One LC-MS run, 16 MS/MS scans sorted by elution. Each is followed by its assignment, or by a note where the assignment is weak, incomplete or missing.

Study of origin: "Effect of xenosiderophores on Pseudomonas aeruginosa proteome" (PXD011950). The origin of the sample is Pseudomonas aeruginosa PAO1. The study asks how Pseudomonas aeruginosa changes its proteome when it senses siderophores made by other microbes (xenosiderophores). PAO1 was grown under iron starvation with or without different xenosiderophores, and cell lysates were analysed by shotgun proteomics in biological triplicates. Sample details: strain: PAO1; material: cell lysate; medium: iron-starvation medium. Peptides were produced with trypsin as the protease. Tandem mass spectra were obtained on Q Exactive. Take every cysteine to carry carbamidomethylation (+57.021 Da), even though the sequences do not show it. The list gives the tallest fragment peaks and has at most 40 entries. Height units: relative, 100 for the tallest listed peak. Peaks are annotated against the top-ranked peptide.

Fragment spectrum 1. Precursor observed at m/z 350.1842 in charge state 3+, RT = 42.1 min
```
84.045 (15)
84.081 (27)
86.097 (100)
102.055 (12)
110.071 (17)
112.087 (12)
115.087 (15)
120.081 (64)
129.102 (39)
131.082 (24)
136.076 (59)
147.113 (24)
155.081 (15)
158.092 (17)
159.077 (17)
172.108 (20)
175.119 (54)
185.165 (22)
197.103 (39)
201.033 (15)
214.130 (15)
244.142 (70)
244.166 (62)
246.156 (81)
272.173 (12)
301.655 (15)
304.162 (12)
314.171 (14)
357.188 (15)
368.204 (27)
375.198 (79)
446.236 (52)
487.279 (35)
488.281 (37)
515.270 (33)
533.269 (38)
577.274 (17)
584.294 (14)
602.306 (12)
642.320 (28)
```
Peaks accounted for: [(246.156, "y2"), (375.198, "y3"), (120.081, "imm(F)"), (175.119, "y1"), (446.236, "y4"), (197.103, "b2-NH3"), (533.269, "y5"), (487.279, "a5"), (515.270, "b5"), (368.204, "b4"), (131.082, "internal-SA-CO"), (159.077, "internal-SA"), (158.092, "y1-NH3"), (214.130, "b2"), (357.188, "y3-H2O"), (84.045, "imm(E-H2O)"), (155.081, "internal-PG"), (301.655, "b6++"), (584.294, "b6-H2O"), (102.055, "imm(E)"), (602.306, "b6"), (112.087, "imm(R-NH3)")]
Putative peptide: GRPGFSAEAR selected as M+1 0.99
Formula: C44H70N16O14
Calculated mass: 1046.5257 Da
Bonds covered: 7 of 9
Source protein: 2-oxoglutarate dehydrogenase E1 component (sucA, Q9I3D3)
Precursor neutral mass: 1047.531 Da (M+1 peak)

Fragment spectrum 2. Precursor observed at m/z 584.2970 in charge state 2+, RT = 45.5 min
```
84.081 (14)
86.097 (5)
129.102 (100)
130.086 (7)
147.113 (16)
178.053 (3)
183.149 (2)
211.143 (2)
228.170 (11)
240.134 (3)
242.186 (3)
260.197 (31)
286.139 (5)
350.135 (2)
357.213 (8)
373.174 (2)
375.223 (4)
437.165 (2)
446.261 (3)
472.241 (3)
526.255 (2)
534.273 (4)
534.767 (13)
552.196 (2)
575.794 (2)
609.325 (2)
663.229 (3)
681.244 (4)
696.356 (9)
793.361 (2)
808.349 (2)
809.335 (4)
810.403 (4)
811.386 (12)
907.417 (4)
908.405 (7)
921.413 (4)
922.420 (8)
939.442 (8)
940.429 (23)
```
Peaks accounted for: [(129.102, "y1-H2O"), (260.197, "y2"), (940.429, "y8"), (147.113, "y1"), (84.081, "imm(K-NH3)"), (534.767, "y9++"), (811.386, "y7"), (228.170, "b2"), (696.356, "y6"), (922.420, "y8-H2O"), (357.213, "b3"), (908.405, "b8"), (130.086, "y1-NH3"), (86.097, "imm(L/I)"), (375.223, "y3"), (446.261, "y4"), (242.186, "y2-H2O"), (472.241, "b4"), (437.165, "internal-N[Deamidated]SYA"), (609.325, "y5"), (211.143, "b2-NH3"), (526.255, "y9-NH3++"), (350.135, "internal-YAD"), (373.174, "internal-KEN[Deamidated]")]
Putative peptide: VKEN[Deamidated]SYADIK 0.99
Formula: C51H82N12O19
Calculated mass: 1166.5819 Da
Bonds covered: 9 of 9
Source protein: Outer membrane porin F (oprF, P13794)
Precursor neutral mass: 1166.579 Da

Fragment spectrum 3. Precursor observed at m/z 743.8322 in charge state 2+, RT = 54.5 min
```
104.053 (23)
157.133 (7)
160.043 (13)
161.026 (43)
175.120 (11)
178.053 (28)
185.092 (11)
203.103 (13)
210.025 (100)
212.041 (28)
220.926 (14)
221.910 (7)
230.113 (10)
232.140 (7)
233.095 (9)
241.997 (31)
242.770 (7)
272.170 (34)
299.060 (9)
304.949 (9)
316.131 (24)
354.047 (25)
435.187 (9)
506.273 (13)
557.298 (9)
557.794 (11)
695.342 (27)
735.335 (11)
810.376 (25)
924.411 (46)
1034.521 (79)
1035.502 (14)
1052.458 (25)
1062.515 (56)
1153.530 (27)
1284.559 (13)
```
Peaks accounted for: [(924.411, "y8"), (695.342, "y6"), (1153.530, "y10"), (1052.458, "y9"), (810.376, "y7"), (316.131, "b3-H2O"), (104.053, "imm(M)"), (203.103, "b2"), (1284.559, "y11"), (175.120, "y1"), (185.092, "b2-H2O"), (435.187, "b4"), (232.140, "y2")]
Putative peptide: TTMTQNN[Deamidated]NFTTGR 0.95
Formula: C59H95N19O24S
Calculated mass: 1485.6518 Da
Bonds covered: 8 of 12
Source protein: CTP synthase (pyrG, Q9HXZ4)
Precursor neutral mass: 1485.650 Da

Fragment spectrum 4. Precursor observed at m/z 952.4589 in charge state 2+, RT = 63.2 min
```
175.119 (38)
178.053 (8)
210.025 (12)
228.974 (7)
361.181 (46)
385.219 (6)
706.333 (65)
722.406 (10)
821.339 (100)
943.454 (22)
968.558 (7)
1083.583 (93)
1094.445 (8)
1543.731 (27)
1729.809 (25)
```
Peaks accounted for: [(821.339, "y8"), (1083.583, "b10"), (706.333, "b14-NH3++"), (361.181, "y3"), (175.119, "y1"), (1543.731, "b15"), (1729.809, "b17"), (943.454, "precursor-H2O++"), (1094.445, "y11"), (968.558, "b9"), (385.219, "b3")]
Putative peptide: IRDLALQSAN[Deamidated]GSNSDADR 0.90
Formula: C75H126N26O32
Calculated mass: 1902.9031 Da
Bonds covered: 6 of 17
Source protein: B-type flagellin (fliC, P72151)
Precursor neutral mass: 1902.903 Da

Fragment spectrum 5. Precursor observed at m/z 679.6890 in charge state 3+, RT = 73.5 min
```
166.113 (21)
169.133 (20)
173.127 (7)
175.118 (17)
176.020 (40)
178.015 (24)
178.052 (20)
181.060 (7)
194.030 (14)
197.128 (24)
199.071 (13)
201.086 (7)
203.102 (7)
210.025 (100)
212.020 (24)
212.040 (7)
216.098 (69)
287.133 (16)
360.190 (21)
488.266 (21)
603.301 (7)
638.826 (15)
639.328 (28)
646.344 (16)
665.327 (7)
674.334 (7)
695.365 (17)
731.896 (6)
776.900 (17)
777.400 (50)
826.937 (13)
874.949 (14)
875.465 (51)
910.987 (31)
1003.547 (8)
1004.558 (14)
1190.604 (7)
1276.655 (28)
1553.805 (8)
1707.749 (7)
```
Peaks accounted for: [(216.098, "b2"), (777.400, "y15++ isotope"), (639.328, "y13++ isotope"), (1276.655, "y13"), (360.190, "internal-PVY"), (175.118, "y1"), (695.365, "y14++"), (776.900, "y15++"), (287.133, "b3"), (638.826, "y13++"), (874.949, "y17++"), (1004.558, "y10 isotope"), (199.071, "b2-NH3"), (1003.547, "y10")]
Putative peptide: SQAPVYISGESGSGKELVAR selected as M+2 0.90
Formula: C87H143N25O31
Calculated mass: 2034.0382 Da
Bonds covered: 7 of 19
Source protein: Response regulator protein PilR (pilR, Q00934)
Precursor neutral mass: 2036.045 Da (M+2 peak)

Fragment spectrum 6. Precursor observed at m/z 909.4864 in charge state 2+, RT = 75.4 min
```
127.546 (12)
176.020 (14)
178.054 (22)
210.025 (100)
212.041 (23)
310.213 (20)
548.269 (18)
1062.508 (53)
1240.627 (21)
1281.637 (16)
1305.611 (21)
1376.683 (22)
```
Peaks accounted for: [(1062.508, "y11"), (1376.683, "y14"), (1305.611, "y13"), (310.213, "b3-H2O"), (548.269, "y5")]
Putative peptide: LTLLADKADSAAVEQGSK selected as M+1 0.60
Precursor neutral mass: 1816.958 Da (M+1 peak)

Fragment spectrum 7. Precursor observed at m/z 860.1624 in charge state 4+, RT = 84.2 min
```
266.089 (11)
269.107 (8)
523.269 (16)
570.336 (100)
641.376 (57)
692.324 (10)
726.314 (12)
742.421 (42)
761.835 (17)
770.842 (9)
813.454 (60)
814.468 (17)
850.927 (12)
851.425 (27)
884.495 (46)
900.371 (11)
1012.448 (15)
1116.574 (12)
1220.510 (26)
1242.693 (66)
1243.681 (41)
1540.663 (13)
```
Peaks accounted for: [(570.336, "y5"), (813.454, "y8"), (641.376, "y6"), (884.495, "y9"), (742.421, "y7"), (761.835, "b14-H2O++"), (726.314, "b13-H2O++"), (770.842, "b14++"), (269.107, "b2")]
Putative peptide: MHTDTTRENPQASAPQAADSSQDLAATAPGQLR selected as M+1 0.85
Formula: C139H226N46O54S
Calculated mass: 3435.6073 Da
Bonds covered: 7 of 32
Source protein: Ribonucleoside-diphosphate reductase (nrdA, Q9I4I1)
Precursor neutral mass: 3436.620 Da (M+1 peak)

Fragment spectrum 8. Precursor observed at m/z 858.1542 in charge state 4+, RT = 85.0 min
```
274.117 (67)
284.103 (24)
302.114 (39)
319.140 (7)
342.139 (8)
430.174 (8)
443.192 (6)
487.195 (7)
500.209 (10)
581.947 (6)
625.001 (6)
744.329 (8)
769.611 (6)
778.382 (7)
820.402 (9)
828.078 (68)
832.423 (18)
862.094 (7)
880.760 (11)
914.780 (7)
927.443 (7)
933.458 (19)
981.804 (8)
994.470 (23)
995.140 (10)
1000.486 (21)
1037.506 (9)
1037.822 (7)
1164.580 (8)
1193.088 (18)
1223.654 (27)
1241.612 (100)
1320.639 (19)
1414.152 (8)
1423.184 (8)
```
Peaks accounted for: [(1241.612, "y24++"), (828.078, "y24+++"), (274.117, "a2"), (302.114, "b2"), (284.103, "b2-H2O"), (1000.486, "y31+++"), (1320.639, "y26++"), (933.458, "y28+++"), (1193.088, "y23++"), (880.760, "y26+++"), (1423.184, "b28-NH3++"), (430.174, "b3"), (342.139, "y3"), (487.195, "b4")]
Putative peptide: DWQGGSGTGTPPANLEESGRRENTPPIGGPAGEH selected as M+1 0.60
Precursor neutral mass: 3428.588 Da (M+1 peak)

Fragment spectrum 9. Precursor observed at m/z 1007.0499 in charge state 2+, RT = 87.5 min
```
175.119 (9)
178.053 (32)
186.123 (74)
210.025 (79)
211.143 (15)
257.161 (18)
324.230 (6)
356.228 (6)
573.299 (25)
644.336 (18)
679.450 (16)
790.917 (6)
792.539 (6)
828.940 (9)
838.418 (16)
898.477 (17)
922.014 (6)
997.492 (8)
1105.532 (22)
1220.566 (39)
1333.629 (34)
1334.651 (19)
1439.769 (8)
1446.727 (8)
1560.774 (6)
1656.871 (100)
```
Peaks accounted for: [(1656.871, "y15"), (186.123, "internal-GK"), (1220.566, "y11"), (1333.629, "y12"), (573.299, "y5"), (1105.532, "y10"), (644.336, "y6"), (257.161, "internal-AGK"), (679.450, "b7"), (211.143, "internal-PL"), (175.119, "y1"), (828.940, "y15++"), (1446.727, "y13"), (1439.769, "b14"), (792.539, "b8"), (356.228, "b4"), (324.230, "internal-PLL")]
Putative peptide: VAGKPLLIDCSTIAPETAR selected as M+1 0.90
Formula: C87H150N24O28S
Calculated mass: 2011.0772 Da
Bonds covered: 8 of 18
Source protein: 3-hydroxyisobutyrate dehydrogenase (mmsB, P28811)
Precursor neutral mass: 2012.085 Da (M+1 peak)

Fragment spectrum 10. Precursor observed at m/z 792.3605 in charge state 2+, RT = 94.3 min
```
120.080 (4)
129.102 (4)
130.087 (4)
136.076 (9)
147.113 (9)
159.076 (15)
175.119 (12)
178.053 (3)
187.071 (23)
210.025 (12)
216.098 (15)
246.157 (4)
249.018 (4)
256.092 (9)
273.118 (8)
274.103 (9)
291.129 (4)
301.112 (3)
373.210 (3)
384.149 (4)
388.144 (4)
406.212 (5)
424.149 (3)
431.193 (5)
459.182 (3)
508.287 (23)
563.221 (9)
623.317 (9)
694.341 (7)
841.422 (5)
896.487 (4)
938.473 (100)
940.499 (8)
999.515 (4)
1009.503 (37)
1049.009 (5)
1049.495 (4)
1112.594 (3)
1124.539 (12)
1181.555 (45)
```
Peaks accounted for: [(938.473, "y8"), (1181.555, "y11"), (1009.503, "y9"), (187.071, "b2"), (508.287, "y4"), (159.076, "a2"), (216.098, "internal-SQ"), (1124.539, "y10"), (175.119, "y1"), (256.092, "b3-H2O"), (623.317, "y5"), (136.076, "imm(Y)"), (274.103, "b3"), (273.118, "internal-SQG"), (694.341, "y6"), (841.422, "y7"), (431.193, "internal-DAPF"), (120.080, "imm(F)"), (388.144, "internal-SQGD"), (246.157, "y2"), (384.149, "b4-H2O"), (459.182, "b5"), (301.112, "internal-QGD")]
Putative peptide: DASQGDAPFADYVAR selected as M+1 0.99
Formula: C68H99N19O25
Calculated mass: 1581.7059 Da
Bonds covered: 12 of 14
Source protein: Effector EagT6 (eagT6, Q9I738)
Precursor neutral mass: 1582.706 Da (M+1 peak)

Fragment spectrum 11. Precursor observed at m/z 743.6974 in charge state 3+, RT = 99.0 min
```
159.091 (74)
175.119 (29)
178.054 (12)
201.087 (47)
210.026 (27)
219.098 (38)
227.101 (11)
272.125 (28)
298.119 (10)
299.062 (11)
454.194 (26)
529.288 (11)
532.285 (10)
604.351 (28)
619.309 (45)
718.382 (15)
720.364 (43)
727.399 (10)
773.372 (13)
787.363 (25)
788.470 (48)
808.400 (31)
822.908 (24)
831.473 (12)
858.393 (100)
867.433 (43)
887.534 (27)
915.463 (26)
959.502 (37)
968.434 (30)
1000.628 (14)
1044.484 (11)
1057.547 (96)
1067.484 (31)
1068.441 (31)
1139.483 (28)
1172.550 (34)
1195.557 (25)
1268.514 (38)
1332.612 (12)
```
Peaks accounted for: [(201.087, "b2"), (1067.484, "y9"), (808.400, "y7"), (968.434, "y8"), (175.119, "y1"), (272.125, "b3"), (454.194, "b5-H2O"), (1195.557, "y10"), (822.908, "y15++"), (773.372, "y14++"), (1332.612, "y11")]
Putative peptide: EAAEALVAAAHQVCPYSNATR 0.99
Formula: C94H149N29O32S
Calculated mass: 2228.0644 Da
Bonds covered: 10 of 20
Source protein: Organic hydroperoxide resistance protein (ohr, Q9HZZ3)
Precursor neutral mass: 2228.070 Da
Looks chimeric with: REDVDTAAWQPELVTDAQGK (3+, m/z 743.70): y6 619.309, b7 787.363, b8 858.393, b9 1044.484

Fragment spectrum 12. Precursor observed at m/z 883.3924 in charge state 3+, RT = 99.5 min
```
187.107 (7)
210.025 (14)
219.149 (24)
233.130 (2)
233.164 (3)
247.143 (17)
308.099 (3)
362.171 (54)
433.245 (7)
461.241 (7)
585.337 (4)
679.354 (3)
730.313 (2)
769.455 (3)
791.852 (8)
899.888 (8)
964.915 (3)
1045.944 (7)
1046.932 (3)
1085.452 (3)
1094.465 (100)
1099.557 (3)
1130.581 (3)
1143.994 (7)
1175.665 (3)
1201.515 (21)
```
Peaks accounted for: [(1094.465, "y19++"), (362.171, "b3"), (219.149, "a2"), (1201.515, "y21++"), (247.143, "b2"), (899.888, "y16++"), (791.852, "y14++"), (433.245, "a4"), (1045.944, "y18++"), (1143.994, "y20++"), (461.241, "b4"), (1085.452, "y19-H2O++"), (679.354, "y7")]
Putative peptide: FVDVPYETDEERECAEGVGGYAR 0.90
Formula: C113H166N30O42S
Calculated mass: 2647.1497 Da
Bonds covered: 7 of 22
Source protein: NAD(P) transhydrogenase subunit alpha part 1 (pntAA, Q14T74)
Precursor neutral mass: 2647.155 Da

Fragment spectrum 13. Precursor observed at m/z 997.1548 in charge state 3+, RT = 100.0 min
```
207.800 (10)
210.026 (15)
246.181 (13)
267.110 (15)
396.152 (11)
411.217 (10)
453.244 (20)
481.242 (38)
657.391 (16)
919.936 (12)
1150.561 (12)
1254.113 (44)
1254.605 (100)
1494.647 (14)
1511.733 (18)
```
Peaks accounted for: [(1254.605, "y23++ isotope"), (1254.113, "y23++"), (481.242, "b4"), (453.244, "a4"), (1511.733, "y14"), (657.391, "y7"), (267.110, "internal-EH"), (246.181, "y2"), (1150.561, "b11")]
Putative peptide: LTEHPSGSDLLYYPNENREDSPAGVVK selected as M+2 0.60
Precursor neutral mass: 2988.443 Da (M+2 peak)

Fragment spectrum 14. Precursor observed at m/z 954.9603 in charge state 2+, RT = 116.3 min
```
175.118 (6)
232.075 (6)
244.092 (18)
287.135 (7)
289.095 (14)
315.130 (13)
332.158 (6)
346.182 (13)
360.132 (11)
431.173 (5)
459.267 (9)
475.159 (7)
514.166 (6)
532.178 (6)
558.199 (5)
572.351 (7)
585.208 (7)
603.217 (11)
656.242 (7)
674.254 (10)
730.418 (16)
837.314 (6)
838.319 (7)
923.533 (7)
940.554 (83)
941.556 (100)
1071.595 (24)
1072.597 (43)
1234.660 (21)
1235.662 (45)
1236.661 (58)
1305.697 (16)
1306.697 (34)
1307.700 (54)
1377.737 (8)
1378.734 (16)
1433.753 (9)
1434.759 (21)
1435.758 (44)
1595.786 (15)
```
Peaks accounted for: [(941.556, "y9 isotope"), (940.554, "y9"), (1236.661, "y11 2nd isotope"), (1307.700, "y12 2nd isotope"), (1235.662, "y11 isotope"), (1072.597, "y10 isotope"), (1306.697, "y12 isotope"), (1071.595, "y10"), (1434.759, "y14 isotope"), (1234.660, "y11"), (244.092, "b3"), (1305.697, "y12"), (730.418, "y7"), (289.095, "internal-ACG"), (346.182, "y3"), (315.130, "b4"), (603.217, "b7"), (360.132, "internal-ACGA"), (674.254, "b8"), (1433.753, "y14"), (459.267, "y4"), (572.351, "y5"), (287.135, "a4"), (585.208, "b7-H2O"), (475.159, "b5"), (838.319, "b9 isotope"), (923.533, "y9-NH3"), (656.242, "b8-H2O"), (837.314, "b9"), (514.166, "b6-H2O"), (175.118, "y1"), (532.178, "b6")]
Putative peptide: AGDACGAAYMPIGTLLGNR selected as M+1 0.99
Formula: C80H130N24O26S2
Calculated mass: 1906.9030 Da
Bonds covered: 13 of 18
Precursor neutral mass: 1907.906 Da (M+1 peak)

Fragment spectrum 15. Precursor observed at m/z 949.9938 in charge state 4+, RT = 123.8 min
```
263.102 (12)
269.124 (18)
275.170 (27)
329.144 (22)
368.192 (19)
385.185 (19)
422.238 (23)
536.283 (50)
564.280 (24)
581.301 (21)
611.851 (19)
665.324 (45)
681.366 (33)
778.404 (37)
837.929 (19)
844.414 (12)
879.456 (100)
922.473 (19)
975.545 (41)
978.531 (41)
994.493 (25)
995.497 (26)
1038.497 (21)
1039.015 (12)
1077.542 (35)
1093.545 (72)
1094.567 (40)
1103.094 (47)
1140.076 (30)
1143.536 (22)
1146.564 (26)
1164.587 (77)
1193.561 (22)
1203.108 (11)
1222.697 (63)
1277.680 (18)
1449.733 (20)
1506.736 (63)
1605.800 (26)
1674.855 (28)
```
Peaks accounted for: [(879.456, "y8"), (1164.587, "y11"), (1093.545, "y10"), (1506.736, "y15"), (536.283, "y5"), (665.324, "y6"), (978.531, "y9"), (778.404, "y7"), (1674.855, "b17"), (275.170, "y3"), (1146.564, "y11-H2O"), (995.497, "b20++"), (1605.800, "y16"), (994.493, "b10"), (564.280, "b6-NH3"), (422.238, "y4"), (329.144, "internal-NVD"), (581.301, "b6"), (1449.733, "y14"), (837.929, "b17++"), (368.192, "b4"), (1277.680, "y12"), (269.124, "b3"), (1039.015, "b21++")]
Putative peptide: GNPVNVDGQLPQKGAQAPAFSLVGGDLADVTLENFAGK selected as M+2 0.99
Formula: C167H264N46O55
Calculated mass: 3793.9275 Da
Bonds covered: 20 of 37
Source protein: Thiol peroxidase (tpx, P57668)
Precursor neutral mass: 3795.946 Da (M+2 peak)

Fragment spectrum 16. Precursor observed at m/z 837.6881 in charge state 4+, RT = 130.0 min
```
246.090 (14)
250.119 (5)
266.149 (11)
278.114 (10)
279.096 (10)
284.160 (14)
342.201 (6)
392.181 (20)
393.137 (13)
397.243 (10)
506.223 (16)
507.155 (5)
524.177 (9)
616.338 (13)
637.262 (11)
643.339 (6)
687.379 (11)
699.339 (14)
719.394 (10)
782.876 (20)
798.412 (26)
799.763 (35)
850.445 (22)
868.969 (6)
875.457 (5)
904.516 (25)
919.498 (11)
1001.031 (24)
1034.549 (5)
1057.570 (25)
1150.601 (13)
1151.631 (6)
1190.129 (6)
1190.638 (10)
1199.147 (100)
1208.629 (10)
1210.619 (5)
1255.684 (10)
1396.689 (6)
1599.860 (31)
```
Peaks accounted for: [(1199.147, "y21++"), (799.763, "y21+++"), (1599.860, "y14"), (1057.570, "y18++"), (904.516, "y8"), (1001.031, "y17++"), (392.181, "internal-YDL"), (506.223, "internal-NYDL"), (284.160, "internal-PSV"), (246.090, "internal-MN"), (1150.601, "y20++"), (919.498, "y16++"), (266.149, "internal-PSV-H2O"), (278.114, "internal-NY"), (397.243, "internal-IPSV"), (1255.684, "y22++"), (1190.638, "y21-NH3++"), (279.096, "internal-YD"), (719.394, "y6"), (868.969, "y15++"), (342.201, "internal-DLI"), (1190.129, "y21-H2O++"), (250.119, "internal-NY-CO")]
Putative peptide: AQMNYDLIPSVIYTHPEIAWVGKTEQTLK selected as M+2 0.85
Formula: C153H237N37O45S
Calculated mass: 3344.7115 Da
Bonds covered: 10 of 28
Source protein: Dihydrolipoyl dehydrogenase (lpdG, Q9I3D1)
Precursor neutral mass: 3346.723 Da (M+2 peak)